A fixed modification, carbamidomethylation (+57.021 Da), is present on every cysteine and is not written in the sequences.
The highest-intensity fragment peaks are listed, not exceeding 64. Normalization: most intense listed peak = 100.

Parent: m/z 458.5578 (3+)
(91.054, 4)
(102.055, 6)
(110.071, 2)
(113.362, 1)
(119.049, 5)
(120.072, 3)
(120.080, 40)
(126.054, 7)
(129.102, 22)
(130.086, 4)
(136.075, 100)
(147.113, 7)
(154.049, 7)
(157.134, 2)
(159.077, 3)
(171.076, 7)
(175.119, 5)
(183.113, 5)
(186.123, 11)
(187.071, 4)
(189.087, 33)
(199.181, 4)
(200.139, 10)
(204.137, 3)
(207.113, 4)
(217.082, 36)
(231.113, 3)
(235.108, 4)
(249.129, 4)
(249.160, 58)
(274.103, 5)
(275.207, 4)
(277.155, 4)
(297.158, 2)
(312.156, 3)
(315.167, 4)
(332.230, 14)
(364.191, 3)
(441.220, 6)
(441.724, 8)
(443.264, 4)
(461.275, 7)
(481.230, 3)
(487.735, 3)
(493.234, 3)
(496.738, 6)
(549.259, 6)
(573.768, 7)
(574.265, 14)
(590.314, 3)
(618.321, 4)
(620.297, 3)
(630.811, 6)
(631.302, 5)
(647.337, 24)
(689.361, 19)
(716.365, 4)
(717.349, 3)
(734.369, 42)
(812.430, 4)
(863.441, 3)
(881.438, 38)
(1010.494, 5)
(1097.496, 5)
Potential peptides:
- YISEFSGEEGKK, 99%
Modified residues: none; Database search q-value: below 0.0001; Protein match: 14-3-3 protein (TGME49_263090, A0A125YLJ4); Residues: 200-211; Precursor neutral mass: 1372.652 Da
Annotation:
y1: 147.113
y2: 275.207
y3: 332.230
y4: 461.275
y5: 590.314
y6: 647.337
y7: 734.369
y8: 881.438
y8²⁺: 441.220
y9: 1010.494
y10: 1097.496
y10²⁺: 549.259
b2: 277.155
b3: 364.191
b4: 493.234
y1-H2O: 129.102
y1-NH3: 130.086
y4-H2O: 443.264
y6-H2O²⁺: 315.167
y7-H2O: 716.365
y7-NH3: 717.349
y8-H2O: 863.441
y9-H2O²⁺: 496.738
a2: 249.160
int GE-CO: 159.077
int GK: 186.123
int GE: 187.071
int SE-CO: 189.087
int FS-CO: 207.113
int SE: 217.082
int FS: 235.108
int SGE: 274.103
immonium E: 102.055
immonium F: 120.080
immonium Y: 136.075

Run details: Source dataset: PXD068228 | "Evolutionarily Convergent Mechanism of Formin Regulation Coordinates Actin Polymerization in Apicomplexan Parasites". The sample was taken from Toxoplasma gondii ME49. Conditions of this sample: strain: ME49; extract: in-gel tryptic digest. The proteins underwent trypsin digestion. Spectrometer: Orbitrap Eclipse.